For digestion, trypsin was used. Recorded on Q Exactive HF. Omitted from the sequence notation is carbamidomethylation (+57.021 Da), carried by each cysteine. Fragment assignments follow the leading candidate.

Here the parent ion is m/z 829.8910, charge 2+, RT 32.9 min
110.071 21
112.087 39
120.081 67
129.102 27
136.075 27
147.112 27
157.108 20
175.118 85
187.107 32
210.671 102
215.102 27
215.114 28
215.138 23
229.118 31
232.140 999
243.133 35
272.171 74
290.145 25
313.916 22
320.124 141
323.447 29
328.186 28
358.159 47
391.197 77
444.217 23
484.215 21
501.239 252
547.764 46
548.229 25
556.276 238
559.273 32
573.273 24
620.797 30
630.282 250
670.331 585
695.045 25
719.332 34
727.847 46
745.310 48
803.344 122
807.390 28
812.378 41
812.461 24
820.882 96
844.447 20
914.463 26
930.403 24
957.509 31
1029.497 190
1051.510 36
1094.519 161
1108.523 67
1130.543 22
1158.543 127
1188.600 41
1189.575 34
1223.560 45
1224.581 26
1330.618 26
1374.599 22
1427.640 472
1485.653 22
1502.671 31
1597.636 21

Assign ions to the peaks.
112.087 is immonium R-NH3 | 120.081 is immonium F | 157.108 is y1-H2O | 175.118 is y1 | 187.107 is int(DV-CO) | 215.102 is int(DV) | 215.114 is y2-NH3 | 229.118 is int(VE) | 232.140 is y2 | 320.124 is b3 | 444.217 is y4 | 484.215 is y5-NH3 | 501.239 is y5 | 547.764 is y10-NH3^2 | 548.229 is b5 | 556.276 is y10^2 | 620.797 is y11^2 | 630.282 is y6 | 670.331 is y12^2 | 719.332 is y13-NH3^2 | 727.847 is y13^2 | 745.310 is y7 | 820.882 is precursor-H2O^2 | 914.463 is b8 | 1029.497 is b9 | 1094.519 is y10-NH3 | 1130.543 is a10 | 1158.543 is b10 | 1223.560 is y11-NH3 | 1427.640 is b13

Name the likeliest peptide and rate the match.
FGDVEPIRDEGPDGR
Confidence in the match: 0.99

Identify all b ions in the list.
b3, b5, b8, b9, b10 and b13.